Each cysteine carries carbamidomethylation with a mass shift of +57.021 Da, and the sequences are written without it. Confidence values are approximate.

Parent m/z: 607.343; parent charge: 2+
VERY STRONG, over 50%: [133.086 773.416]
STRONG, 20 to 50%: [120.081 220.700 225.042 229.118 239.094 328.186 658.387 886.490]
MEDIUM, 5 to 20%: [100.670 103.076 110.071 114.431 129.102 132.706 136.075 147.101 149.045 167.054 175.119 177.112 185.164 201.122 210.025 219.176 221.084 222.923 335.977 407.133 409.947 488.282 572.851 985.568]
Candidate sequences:
- LDVLDGLDVVR - secure
PTMs: none | Calculated mass: 1212.6714 Da | Backbone bonds with an ion: 6 of 10 | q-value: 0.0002 | Neutral mass: 1212.671 Da | Residues the ladder does not order: L1-D2, G6-L7, D8-V10
Annotated peaks: 175.119 y1; 201.122 a2; 229.118 b2; 328.186 b3; 488.282 y4; 658.387 y6; 773.416 y7; 886.490 y8; 985.568 y9

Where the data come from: The peptides come from proteins digested with trypsin. Acquisition instrument: Orbitrap Fusion. Fragment m/z values are singly charged equivalents where a charge could be assigned, and as recorded otherwise.